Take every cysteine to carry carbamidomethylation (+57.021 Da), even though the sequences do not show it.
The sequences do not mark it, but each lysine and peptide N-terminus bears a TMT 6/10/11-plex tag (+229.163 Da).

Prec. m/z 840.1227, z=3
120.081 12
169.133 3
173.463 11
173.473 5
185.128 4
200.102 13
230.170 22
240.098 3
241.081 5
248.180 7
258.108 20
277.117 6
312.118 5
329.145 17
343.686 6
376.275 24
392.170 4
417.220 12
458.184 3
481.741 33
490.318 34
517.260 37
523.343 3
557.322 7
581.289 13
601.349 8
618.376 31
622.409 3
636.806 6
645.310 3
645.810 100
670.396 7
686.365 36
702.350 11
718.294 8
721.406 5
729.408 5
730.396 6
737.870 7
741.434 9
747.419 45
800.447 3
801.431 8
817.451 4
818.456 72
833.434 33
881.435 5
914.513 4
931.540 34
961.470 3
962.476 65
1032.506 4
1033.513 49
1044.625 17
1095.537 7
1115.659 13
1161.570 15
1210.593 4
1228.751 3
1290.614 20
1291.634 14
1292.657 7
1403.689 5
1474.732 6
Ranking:
* AQQEFEAQELALLAEQNK [very strong, 99%]
PTMs: only the fixed ones
Formula: C105[13C]8H182N26[15N]2O36
Monoisotopic mass: 2517.3481 Da
Precursor mass error: -0.7 ppm
Intensity explained: 65%
Bond coverage: 15 of 17
Interpreted peaks: 376.28 y1; 490.32 y2; 618.38 y3; 747.42 y4; 818.46 y5; 931.54 y6; 1044.63 y7; 1115.66 y8; 1228.75 y9; 557.32 b3; 686.37 b4; 833.43 b5; 962.48 b6; 1033.51 b7; 1161.57 b8; 1290.61 b9; 1403.69 b10; 1474.73 b11; 601.35 y3-NH3; 729.41 y4-H2O; 730.40 y4-NH3; 800.45 y5-H2O; 801.43 y5-NH3; 914.51 y6-NH3; 670.40 y10-H2O 2+; 185.13 internal LA; 200.10 internal AQ; 240.10 internal QE-H2O; 258.11 internal QE; 277.12 internal EF; 329.15 internal EAQ; 458.18 internal EAQE; 120.08 immonium F; 230.17 cleaved tag

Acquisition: The sample is from Thermochaetoides thermophila. Sample conditions: strain: CGMCC 3.17990; material: mycelium; medium: CCM medium; time: 3 days growth; temperature: 30, 50 and 55 °C mixed in one TMT set; fraction: 9. Digestion enzyme: trypsin. Fragment spectra were generated by HCD and measured on Q Exactive Plus.